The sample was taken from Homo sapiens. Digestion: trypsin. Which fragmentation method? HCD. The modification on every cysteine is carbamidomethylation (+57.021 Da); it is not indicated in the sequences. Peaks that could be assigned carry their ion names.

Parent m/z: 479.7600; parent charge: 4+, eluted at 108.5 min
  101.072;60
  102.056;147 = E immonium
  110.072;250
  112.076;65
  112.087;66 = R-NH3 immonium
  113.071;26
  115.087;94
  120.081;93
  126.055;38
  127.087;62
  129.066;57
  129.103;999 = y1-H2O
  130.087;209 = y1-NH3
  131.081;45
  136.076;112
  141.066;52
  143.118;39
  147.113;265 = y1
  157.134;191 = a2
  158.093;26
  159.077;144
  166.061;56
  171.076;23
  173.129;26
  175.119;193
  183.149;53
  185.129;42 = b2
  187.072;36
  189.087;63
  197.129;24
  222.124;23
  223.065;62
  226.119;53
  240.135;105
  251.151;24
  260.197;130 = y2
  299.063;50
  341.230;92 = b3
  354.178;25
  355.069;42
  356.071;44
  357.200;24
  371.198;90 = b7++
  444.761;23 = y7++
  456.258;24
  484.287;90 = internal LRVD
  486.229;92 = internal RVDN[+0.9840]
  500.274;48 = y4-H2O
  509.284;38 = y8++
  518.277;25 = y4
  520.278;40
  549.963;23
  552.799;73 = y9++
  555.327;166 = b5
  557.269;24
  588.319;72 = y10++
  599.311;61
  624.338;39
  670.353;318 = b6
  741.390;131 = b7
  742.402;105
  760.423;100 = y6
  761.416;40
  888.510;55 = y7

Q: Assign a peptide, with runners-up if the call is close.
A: ALRVDN[+0.9840]AASEKNKEELK
Certainty: 99%

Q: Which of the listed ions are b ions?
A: b2, b3, b5, b6 and b7.

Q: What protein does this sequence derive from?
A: Cleavage stimulation factor subunit 2 (CSTF2, P33240), residues 86 to 102 (not unique: other genes encoding it, 1).

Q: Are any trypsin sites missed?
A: The peptide has 3, after R3, K11 and K13.